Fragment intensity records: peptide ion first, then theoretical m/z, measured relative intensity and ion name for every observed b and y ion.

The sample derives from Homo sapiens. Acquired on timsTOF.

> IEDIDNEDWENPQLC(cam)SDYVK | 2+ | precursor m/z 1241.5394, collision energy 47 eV
471.245 : 62% [b(4)]
586.272 : 57% [b(5)]
700.315 : 66% [b(6)]
771.334 : 26% [y(6)]
829.357 : 59% [b(7)]
884.418 : 56% [y(7)]
944.384 : 59% [b(8)]
1109.530 : 72% [y(9)]
1130.464 : 29% [b(9)]
1223.573 : 47% [y(10)]
1259.506 : 48% [b(10)]
1352.615 : 84% [y(11)]
1470.602 : 43% [b(12)]
1538.694 : 100% [y(12)]

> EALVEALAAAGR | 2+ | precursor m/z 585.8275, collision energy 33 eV
201.087 : 7% [b(2)]
232.140 : 11% [y(2)]
303.178 : 9% [y(3)]
314.171 : 13% [b(3)]
374.215 : 10% [y(4)]
413.239 : 7% [b(4)]
445.252 : 13% [y(5)]
542.282 : 18% [b(5)]
558.336 : 31% [y(6)]
613.319 : 7% [b(6)]
629.373 : 44% [y(7)]
726.403 : 7% [b(7)]
758.416 : 100% [y(8)]
857.484 : 19% [y(9)]
868.477 : 9% [b(9)]
970.568 : 7% [y(10)]
1041.605 : 4% [y(11)]

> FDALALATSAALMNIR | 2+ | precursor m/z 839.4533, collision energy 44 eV
263.103 : 65% [b(2)]
288.203 : 43% [y(2)]
334.140 : 61% [b(3)]
447.224 : 61% [b(4)]
518.261 : 40% [b(5)]
533.286 : 62% [y(4)]
631.345 : 62% [b(6)]
646.370 : 24% [y(5)]
702.382 : 100% [b(7)]
717.408 : 56% [y(6)]
788.445 : 51% [y(7)]
803.430 : 35% [b(8)]
875.477 : 31% [y(8)]
890.462 : 35% [b(9)]
976.524 : 38% [y(9)]
1047.562 : 46% [y(10)]
1160.646 : 42% [y(11)]
1231.683 : 77% [y(12)]

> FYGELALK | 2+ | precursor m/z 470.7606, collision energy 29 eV
260.197 : 13% [y(2)]
311.139 : 4% [b(2)]
331.234 : 13% [y(3)]
368.160 : 7% [b(3)]
444.318 : 14% [y(4)]
497.203 : 5% [b(4)]
573.361 : 10% [y(5)]
610.287 : 7% [b(5)]
630.382 : 100% [y(6)]
681.324 : 5% [b(6)]
793.445 : 51% [y(7)]
794.408 : 12% [b(7)]

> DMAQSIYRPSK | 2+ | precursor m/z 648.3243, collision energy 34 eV
247.075 : 41% [b(2)]
318.112 : 100% [b(3)]
331.198 : 50% [y(3)]
446.170 : 33% [b(4)]
487.299 : 24% [y(4)]
533.202 : 30% [b(5)]
650.362 : 63% [y(5)]
763.446 : 29% [y(6)]
850.478 : 82% [y(7)]
965.451 : 45% [b(8)]
978.537 : 30% [y(8)]
1049.574 : 29% [y(9)]
1149.536 : 13% [b(10)]